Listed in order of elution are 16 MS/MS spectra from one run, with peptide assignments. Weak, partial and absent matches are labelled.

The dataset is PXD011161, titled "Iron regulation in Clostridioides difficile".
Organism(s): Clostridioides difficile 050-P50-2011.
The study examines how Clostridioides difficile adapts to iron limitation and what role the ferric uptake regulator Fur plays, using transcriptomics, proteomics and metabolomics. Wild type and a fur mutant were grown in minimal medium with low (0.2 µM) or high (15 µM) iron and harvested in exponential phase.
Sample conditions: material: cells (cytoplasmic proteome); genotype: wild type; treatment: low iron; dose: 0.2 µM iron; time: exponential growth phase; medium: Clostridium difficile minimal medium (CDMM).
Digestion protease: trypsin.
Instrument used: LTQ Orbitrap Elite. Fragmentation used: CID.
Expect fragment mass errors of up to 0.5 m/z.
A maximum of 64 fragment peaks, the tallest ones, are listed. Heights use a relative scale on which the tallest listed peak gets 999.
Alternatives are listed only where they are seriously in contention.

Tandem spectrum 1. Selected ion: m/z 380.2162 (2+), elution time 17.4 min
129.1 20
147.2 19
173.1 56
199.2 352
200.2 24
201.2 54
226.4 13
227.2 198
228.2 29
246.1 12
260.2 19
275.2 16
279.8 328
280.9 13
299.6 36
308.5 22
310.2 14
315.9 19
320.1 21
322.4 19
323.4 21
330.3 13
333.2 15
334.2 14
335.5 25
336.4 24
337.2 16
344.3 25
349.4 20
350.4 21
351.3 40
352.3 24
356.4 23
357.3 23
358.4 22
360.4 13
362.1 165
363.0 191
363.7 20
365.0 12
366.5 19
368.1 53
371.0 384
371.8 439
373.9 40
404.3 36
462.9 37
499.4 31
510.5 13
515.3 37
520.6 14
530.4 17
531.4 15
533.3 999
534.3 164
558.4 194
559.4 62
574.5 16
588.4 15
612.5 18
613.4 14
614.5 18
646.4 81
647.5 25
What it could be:
1. LIEEGAK - 65%
Peak assignments: y(4) (404.3); y(5) (533.3); y(6) (646.4); b(2) (227.2); b(3) (356.4); y(2)-NH3 (201.2); y(5)-H2O (515.3); a(2) (199.2); p-H2O^2+ (371.0); y(5) iso1 (534.3); y(6) iso1 (647.5)

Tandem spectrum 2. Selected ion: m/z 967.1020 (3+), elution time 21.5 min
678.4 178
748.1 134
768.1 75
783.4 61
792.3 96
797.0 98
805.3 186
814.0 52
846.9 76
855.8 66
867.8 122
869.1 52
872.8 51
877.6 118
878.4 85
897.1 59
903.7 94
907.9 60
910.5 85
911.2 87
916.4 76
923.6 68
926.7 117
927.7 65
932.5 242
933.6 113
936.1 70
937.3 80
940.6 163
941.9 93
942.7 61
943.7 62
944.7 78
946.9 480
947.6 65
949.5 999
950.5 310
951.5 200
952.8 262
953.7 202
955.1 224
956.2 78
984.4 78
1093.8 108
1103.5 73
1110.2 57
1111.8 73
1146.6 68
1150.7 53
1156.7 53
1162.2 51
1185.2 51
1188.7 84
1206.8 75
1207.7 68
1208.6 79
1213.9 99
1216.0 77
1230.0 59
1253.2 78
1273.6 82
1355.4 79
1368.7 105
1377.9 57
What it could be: no peptide assigned

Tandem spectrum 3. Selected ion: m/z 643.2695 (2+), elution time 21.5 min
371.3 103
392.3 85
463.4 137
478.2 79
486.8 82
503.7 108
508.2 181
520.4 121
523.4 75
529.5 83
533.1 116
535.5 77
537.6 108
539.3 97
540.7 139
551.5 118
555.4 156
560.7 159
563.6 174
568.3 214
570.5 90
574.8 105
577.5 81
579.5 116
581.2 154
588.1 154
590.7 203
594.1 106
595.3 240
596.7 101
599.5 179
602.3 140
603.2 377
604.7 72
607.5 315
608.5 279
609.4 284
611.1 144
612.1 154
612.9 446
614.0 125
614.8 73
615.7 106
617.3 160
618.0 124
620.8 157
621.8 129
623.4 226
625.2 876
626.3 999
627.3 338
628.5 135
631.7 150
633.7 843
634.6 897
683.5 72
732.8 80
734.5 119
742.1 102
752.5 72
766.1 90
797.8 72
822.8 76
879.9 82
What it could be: no peptide assigned

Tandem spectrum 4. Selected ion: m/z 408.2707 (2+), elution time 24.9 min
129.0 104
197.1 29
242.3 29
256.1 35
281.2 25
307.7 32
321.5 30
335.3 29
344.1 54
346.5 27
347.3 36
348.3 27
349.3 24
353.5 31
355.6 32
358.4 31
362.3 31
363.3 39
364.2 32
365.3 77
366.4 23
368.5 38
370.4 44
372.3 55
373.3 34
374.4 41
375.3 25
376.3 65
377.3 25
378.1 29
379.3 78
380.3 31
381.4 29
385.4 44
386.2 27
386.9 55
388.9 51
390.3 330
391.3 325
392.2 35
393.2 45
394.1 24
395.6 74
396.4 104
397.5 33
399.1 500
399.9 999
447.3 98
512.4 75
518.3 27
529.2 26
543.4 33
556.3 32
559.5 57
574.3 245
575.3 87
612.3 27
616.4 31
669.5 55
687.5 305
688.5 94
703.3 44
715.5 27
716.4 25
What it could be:
1. KASIVIGK - 45%
2. KLTVNIK - 5%
Peak assignments for the first candidate: y(6) (616.4); y(7) (687.5); b(6) (612.3); y(1)-H2O (129.0); y(5)-NH3 (512.4); p-H2O^2+ (399.1); y(7) iso1 (688.5)

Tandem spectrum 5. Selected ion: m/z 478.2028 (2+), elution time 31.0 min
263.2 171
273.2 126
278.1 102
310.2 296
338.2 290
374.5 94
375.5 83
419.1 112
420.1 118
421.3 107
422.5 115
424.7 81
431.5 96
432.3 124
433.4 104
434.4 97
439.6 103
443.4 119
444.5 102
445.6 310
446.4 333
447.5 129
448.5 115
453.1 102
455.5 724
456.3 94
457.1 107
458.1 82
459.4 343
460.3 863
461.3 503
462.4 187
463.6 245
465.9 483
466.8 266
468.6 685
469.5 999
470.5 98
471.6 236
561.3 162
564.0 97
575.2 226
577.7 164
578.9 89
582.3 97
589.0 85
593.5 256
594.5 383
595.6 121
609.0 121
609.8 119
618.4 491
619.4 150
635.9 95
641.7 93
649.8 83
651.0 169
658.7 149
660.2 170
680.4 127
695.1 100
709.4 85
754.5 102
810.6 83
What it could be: no confident match

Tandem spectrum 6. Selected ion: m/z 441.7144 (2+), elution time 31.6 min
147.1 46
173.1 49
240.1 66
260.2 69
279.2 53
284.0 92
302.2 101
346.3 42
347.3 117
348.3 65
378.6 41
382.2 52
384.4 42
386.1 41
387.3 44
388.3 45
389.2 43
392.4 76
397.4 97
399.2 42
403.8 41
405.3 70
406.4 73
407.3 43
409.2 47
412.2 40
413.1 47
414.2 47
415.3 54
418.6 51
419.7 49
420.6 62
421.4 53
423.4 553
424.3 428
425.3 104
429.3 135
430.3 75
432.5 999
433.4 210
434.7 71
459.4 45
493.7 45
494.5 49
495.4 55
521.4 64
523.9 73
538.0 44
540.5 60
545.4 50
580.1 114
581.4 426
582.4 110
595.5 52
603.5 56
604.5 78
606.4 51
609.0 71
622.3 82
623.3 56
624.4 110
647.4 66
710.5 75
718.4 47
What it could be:
1. ATDYDGIK - 70%
Peak assignments: y(1) (147.1); y(4) (432.5); y(6) (710.5); b(2) (173.1); y(4)-NH3 (415.3); y(7)-H2O^2+ (397.4); b(7)-H2O (718.4); y(4) iso1 (433.4)

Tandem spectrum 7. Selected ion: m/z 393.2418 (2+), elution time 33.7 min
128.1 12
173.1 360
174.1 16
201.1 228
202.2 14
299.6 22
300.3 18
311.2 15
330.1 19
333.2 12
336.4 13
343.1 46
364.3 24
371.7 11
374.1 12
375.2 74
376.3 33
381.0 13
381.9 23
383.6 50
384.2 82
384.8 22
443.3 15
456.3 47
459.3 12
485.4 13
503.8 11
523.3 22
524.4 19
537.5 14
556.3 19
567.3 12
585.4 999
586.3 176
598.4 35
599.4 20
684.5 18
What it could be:
1. TVEIPVK - 75%
Peak assignments: y(4) (456.3); y(5) (585.4); b(2) (201.1); b(5)-NH3 (523.3); a(2) (173.1); p-H2O^2+ (384.2); y(5) iso1 (586.3)

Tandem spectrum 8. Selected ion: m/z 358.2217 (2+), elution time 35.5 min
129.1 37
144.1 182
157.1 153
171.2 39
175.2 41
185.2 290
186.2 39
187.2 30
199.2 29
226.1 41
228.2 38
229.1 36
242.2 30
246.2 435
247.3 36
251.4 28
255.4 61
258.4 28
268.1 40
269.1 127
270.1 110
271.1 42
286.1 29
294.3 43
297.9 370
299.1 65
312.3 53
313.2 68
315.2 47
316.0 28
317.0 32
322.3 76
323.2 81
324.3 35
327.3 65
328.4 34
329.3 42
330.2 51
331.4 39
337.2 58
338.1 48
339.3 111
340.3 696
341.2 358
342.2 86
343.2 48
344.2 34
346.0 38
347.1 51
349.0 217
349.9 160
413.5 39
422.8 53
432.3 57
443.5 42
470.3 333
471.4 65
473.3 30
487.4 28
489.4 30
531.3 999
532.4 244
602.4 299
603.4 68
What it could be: no peptide assigned

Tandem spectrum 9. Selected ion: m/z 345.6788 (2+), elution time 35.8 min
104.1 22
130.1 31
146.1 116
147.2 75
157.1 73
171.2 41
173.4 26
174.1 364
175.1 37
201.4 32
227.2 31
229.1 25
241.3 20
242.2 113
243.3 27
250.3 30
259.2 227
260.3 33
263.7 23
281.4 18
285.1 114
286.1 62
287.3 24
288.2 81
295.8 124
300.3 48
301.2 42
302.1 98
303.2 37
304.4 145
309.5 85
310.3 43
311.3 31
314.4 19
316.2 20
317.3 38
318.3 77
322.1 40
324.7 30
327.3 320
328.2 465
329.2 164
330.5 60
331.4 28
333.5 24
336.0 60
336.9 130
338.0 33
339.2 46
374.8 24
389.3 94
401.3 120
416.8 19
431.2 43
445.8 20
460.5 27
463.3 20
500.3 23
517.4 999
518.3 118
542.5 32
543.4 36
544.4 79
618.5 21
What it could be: unidentified

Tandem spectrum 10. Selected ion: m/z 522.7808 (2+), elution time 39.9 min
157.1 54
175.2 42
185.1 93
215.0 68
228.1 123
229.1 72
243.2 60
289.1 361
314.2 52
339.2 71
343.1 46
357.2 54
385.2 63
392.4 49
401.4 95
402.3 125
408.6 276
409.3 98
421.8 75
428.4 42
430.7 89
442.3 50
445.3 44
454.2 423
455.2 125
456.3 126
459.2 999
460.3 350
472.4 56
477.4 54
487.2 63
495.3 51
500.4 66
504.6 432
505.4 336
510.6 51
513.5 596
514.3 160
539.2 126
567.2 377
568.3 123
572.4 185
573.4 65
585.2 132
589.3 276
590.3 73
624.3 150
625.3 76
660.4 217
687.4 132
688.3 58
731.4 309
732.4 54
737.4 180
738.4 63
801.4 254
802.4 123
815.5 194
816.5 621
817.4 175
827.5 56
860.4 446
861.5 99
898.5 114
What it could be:
1. ALEAAEELAK - 95%
Precursor mass error: -2.7 ppm
Matched intensity: 34%
Peak assignments: y(5) (589.3); y(6) (660.4); y(7) (731.4); y(8) (860.4); y(8)^2+ (430.7); b(2) (185.1); b(4) (385.2); b(5) (456.3); b(6) (585.2); b(8) (827.5); b(9) (898.5); y(4)-H2O (442.3); y(5)-NH3 (572.4); b(6)-H2O (567.2); a(2) (157.1); a(4) (357.2); p-H2O^2+ (513.5); b(6)-H2O iso1 (568.3); y(5)-NH3 iso1 (573.4); y(5) iso1 (590.3); y(7) iso1 (732.4); y(8) iso1 (861.5)

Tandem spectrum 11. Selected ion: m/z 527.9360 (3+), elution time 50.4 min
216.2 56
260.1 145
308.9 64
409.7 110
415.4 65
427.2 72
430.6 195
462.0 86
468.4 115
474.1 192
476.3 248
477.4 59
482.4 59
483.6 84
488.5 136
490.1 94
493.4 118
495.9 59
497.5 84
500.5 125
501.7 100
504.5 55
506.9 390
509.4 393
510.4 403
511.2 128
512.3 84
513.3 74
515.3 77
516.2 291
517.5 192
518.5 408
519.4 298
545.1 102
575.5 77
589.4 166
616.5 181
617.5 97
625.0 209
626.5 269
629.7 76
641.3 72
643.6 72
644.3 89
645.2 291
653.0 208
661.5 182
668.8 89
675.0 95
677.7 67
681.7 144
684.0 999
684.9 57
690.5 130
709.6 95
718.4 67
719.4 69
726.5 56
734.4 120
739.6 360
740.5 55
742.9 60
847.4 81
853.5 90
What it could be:
1. NTDIKEEYLSEIK - 55%
Peak assignments: y(2) (260.1); y(4) (476.3); y(5) (589.4); y(10)^2+ (626.5); y(11)^2+ (684.0); y(12)^2+ (734.4); b(2) (216.2); b(12)^2+ (718.4); b(4)-NH3 (427.2); b(8)-H2O^2+ (488.5); b(11)-H2O^2+ (653.0); b(12)-H2O^2+ (709.6); y(4) iso1 (477.4)

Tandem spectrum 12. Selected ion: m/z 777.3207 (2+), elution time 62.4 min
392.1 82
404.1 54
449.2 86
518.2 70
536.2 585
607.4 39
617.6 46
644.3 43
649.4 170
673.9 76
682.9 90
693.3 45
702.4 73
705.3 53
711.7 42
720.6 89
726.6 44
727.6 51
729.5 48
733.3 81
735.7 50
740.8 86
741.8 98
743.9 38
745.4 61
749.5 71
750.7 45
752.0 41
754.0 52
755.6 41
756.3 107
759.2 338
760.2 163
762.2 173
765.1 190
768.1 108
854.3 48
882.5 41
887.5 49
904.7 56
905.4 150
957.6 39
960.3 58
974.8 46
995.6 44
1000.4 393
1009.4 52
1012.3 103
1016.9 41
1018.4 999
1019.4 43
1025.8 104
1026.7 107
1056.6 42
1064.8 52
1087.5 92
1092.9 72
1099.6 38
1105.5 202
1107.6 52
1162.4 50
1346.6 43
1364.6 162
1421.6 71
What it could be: unassigned

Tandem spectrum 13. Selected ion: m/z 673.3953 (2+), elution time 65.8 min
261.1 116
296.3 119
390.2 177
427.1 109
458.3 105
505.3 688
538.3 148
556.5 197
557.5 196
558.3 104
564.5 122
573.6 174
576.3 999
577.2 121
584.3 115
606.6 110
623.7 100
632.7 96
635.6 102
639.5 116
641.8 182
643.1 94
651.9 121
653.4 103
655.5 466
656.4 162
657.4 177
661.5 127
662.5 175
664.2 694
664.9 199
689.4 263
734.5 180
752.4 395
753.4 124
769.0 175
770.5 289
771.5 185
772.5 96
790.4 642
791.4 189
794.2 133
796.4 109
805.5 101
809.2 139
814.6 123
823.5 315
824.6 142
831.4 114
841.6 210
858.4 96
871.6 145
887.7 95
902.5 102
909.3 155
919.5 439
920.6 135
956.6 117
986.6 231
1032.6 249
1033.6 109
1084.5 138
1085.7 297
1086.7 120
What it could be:
1. FIVDGGTVVLAVR - 90%
Precursor mass error: -0.4 ppm
Matched intensity: 15%
Peak assignments: y(4) (458.3); y(8) (814.6); y(9) (871.6); y(10) (986.6); y(11) (1085.7); b(2) (261.1); y(6)-NH3 (639.5); p-H2O^2+ (664.2); y(11) iso1 (1086.7)

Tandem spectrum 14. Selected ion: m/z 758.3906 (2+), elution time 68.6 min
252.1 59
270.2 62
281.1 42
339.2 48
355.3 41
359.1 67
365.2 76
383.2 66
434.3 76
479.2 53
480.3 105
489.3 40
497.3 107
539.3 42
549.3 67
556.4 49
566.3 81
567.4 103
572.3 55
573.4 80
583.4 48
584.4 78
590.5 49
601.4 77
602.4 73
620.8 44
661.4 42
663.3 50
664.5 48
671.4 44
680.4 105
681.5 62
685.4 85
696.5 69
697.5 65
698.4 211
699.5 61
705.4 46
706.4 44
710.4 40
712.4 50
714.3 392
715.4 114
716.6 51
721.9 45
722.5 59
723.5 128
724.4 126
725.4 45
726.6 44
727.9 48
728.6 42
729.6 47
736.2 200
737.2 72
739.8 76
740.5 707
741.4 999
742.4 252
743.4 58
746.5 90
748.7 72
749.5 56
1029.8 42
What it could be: unassigned

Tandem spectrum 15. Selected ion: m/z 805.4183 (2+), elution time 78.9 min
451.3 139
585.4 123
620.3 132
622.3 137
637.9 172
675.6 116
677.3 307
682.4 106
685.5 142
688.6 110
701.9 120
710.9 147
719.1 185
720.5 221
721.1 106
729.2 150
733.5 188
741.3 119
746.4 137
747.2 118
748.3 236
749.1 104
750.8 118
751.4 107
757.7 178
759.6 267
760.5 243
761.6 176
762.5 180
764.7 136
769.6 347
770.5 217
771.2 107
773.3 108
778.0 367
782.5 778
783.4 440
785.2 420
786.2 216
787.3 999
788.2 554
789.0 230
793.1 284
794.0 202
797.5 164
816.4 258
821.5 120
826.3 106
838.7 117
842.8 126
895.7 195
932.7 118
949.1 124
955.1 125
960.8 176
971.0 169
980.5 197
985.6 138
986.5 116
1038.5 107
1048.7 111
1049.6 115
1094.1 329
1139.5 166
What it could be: unidentified

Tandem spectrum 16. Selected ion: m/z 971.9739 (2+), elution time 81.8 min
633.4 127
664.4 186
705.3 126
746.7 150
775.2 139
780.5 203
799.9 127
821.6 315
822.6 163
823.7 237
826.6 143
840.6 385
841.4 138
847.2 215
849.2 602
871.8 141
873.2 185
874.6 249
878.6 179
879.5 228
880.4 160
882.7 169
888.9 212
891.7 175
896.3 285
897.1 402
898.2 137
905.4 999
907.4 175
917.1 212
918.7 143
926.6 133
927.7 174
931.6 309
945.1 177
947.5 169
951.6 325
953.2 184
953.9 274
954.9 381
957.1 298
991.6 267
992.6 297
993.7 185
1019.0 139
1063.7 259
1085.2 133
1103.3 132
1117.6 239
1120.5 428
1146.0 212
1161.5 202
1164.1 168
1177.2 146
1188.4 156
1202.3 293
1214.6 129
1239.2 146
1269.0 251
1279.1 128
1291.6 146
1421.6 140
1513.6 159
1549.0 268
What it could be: no confident match